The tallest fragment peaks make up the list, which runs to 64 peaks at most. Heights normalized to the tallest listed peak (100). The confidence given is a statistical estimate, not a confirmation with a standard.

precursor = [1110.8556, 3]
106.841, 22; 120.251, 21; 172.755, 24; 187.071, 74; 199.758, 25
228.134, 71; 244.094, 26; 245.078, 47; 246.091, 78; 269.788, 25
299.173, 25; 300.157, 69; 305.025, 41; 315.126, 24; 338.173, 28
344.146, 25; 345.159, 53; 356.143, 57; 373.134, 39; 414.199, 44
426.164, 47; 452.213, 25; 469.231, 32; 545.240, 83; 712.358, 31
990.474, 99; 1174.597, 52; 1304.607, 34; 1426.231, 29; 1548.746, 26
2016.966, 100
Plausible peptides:
* DAINMVEAGADEVPEEIMLEAIMFGHEEIK (prob. 60%)
Measured neutral mass: 3329.545 Da
Fragment ions: 187.07 -> b2 | 244.09 -> internal-GAD | 299.17 -> internal-AIN | 300.16 -> b3 | 344.15 -> internal-DEV | 345.16 -> internal-NMV | 356.14 -> internal-PEE | 373.13 -> internal-GADE | 414.20 -> b4 | 469.23 -> internal-PEEI | 545.24 -> b5 | 712.36 -> y6 | 990.47 -> y8 | 1174.60 -> y10

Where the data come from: Sampled organism(s): Bacillus subtilis subsp. subtilis str. 168. Recorded for this sample: strain: 168. The proteins had been digested by trypsin. Spectrometer: Q Exactive.